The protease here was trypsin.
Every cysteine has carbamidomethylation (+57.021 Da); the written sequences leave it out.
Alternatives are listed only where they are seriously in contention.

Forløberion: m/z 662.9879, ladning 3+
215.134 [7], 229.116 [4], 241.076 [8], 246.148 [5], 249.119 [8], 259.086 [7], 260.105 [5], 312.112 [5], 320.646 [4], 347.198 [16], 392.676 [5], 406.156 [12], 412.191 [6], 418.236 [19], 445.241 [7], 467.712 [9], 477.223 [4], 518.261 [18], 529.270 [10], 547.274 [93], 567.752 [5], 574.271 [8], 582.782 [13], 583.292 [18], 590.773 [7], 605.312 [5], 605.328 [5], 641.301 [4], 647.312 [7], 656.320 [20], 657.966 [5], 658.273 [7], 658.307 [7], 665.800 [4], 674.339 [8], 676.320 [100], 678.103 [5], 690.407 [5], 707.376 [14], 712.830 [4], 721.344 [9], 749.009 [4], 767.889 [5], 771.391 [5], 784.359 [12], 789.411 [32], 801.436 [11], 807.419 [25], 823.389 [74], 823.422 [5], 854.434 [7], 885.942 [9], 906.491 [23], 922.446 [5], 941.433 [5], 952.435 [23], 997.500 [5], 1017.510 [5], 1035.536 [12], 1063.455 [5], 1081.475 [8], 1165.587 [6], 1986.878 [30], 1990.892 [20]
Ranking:
- SEFKLTTVEEFEEATAR [very strong]
PTMs: none
Calculated mass: 1985.9582 Da
Precursor mass error: -8.2 ppm
Bonds covered: 11 of 16
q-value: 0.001
Stretches of unproven order: S1-E2, F3-L5, T15-R17
Marked peaks:
ion	m/z
VE internal	229.12
y3	347.20
EEF internal	406.16
y7(2+)	412.19
y4	418.24
b8-NH3(2+)	445.24
y8-H2O(2+)	467.71
b9(2+)	518.26
y5-H2O	529.27
y5	547.27
b10-NH3(2+)	574.27
b10(2+)	582.78
y10(2+)	590.77
b5	605.33
y11(2+)	641.30
b11-H2O(2+)	647.31
b11(2+)	656.32
y6-H2O	658.31
y6	676.32
b7-H2O	789.41
b7	807.42
y7	823.39
y15(2+)	885.94
b8	906.49
y8	952.44
b9-H2O	1017.51
b9	1035.54
y9-H2O	1063.46
y9	1081.48